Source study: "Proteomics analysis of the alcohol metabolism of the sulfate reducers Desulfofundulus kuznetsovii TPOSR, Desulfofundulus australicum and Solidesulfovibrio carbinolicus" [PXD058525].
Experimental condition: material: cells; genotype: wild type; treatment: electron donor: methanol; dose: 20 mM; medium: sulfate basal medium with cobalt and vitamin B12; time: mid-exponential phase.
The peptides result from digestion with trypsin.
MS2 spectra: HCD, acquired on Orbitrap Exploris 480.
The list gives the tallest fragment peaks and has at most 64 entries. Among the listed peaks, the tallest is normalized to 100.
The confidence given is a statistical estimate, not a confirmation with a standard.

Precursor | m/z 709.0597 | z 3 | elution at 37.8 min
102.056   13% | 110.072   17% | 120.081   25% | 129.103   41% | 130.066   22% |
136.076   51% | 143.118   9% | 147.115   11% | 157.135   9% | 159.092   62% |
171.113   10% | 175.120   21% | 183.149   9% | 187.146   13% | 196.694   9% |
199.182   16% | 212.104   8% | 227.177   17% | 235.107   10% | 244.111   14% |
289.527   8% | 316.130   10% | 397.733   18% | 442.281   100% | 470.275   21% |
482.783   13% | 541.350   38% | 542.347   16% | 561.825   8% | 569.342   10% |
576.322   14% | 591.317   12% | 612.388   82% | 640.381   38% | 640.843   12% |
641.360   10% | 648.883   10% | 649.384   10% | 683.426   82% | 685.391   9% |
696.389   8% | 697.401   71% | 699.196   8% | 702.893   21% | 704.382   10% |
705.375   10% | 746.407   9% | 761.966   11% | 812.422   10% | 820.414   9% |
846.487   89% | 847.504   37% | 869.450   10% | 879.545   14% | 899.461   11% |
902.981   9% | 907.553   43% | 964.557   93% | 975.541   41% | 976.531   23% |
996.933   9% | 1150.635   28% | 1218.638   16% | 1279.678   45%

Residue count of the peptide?
Number of residues: 20.

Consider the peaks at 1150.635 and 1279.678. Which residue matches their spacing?
The difference is 129.043, which corresponds to glutamate (E), residue mass 129.043.

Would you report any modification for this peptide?
The answer is no.

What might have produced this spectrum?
{"RVVDVAGPLGWEYAAVPLGR": "99%"}

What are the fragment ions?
{"imm. E": 102.06, "b(2)-NH3++": 120.08, "imm. Y": 136.08, "internal-VA-CO": 143.12, "imm. W": 159.09, "internal-VA": 171.11, "y(1)": 175.12, "internal-YA": 235.11, "internal-GW": 244.11, "internal-WE": 316.13, "b(8)++": 397.73, "y(4)": 442.28, "b(4)": 470.28, "b(10)++": 482.78, "y(5)": 541.35, "b(5)": 569.34, "y(6)": 612.39, "b(6)": 640.38, "y(7)": 683.43, "b(7)": 697.40, "y(8)": 846.49, "a(9)": 879.55, "b(9)": 907.55, "b(10)": 964.56, "y(9)": 975.54, "y(19)-NH3++": 976.53, "b(11)": 1150.64, "y(11)": 1218.64, "b(12)": 1279.68}

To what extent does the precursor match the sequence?
theoretical_mz=709.0566; error=+4.4 ppm.

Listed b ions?
b4, b5, b6, b7, b8, b9, b10, b11 and b12.